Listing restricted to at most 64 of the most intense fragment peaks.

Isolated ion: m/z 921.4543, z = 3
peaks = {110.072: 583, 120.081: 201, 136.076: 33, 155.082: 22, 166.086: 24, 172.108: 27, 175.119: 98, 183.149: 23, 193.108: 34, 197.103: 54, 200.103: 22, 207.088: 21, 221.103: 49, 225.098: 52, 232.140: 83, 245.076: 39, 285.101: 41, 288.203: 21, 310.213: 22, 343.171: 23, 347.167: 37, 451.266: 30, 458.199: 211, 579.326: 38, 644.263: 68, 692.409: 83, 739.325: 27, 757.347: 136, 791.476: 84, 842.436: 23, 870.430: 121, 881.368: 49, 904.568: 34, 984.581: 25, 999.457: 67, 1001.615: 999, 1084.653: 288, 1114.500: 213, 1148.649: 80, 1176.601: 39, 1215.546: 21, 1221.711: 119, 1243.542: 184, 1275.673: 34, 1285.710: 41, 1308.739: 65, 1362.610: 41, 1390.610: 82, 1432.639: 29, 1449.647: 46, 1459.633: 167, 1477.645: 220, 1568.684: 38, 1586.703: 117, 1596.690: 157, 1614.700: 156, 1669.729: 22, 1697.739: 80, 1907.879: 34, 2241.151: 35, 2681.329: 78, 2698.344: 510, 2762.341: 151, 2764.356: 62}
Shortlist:
#1 RGEDGEIIEDEFSHM[Oxidation]PIVLQYLR (prob. 99%)
Chemical formula: C121H188N32O40S
Theoretical neutral mass: 2761.3381 Da
Precursor error: +1.1 ppm
Cleavages seen: 18 of 22
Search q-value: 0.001
Stretches of unproven order: R1-E3, G5-E6, E9-D10
Marked peaks: y8 (1001.615), Imm-H (110.072), y9-CH4SO (1084.653), b13 (1477.645), b10 (1114.500), b4 (458.199), Imm-F (120.081), b11 (1243.542), b13-H2O (1459.633), b14-H2O (1596.690), b14 (1614.700), parent (2762.341), b7 (757.347), b8 (870.430), y10-CH4SO (1221.711), a14 (1586.703), y1 (175.119), y6 (791.476), y5 (692.409), b12 (1390.610), y9 (1148.649), b15-CH4SO (1697.739), b6 (644.263), y11-CH4SO (1308.739), b2-NH3 (197.103), int SH (225.098), b15++ (881.368), a13 (1449.647), int HM[Oxidation] (285.101), a12 (1362.610), y10 (1285.710), int ED (245.076), y4 (579.326), y19-CH4SO (2241.151), y7 (904.568), b17-CH4SO (1907.879), Imm-Y (136.076), y3 (451.266), b13++ (739.325), y8-NH3 (984.581), a8 (842.436), b3 (343.171), int PIV (310.213), y2 (288.203), int SH-H2O (207.088), a11 (1215.546)

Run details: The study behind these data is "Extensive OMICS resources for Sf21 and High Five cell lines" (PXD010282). Species listed for the study: Spodoptera frugiperda and Trichoplusia ni. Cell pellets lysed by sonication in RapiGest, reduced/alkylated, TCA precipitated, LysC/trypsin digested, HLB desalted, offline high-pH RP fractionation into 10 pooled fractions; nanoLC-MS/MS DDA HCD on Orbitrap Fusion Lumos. Conditions of this sample: strain: Sf21; material: cells; extract: tryptic peptides, high pH reversed-phase prefractionated; method: MaxQuant Andromeda peak list, HCD FTMS. Digestion protease: trypsin. Processing: isotope clusters collapsed and converted to charge 1; other peaks left as measured.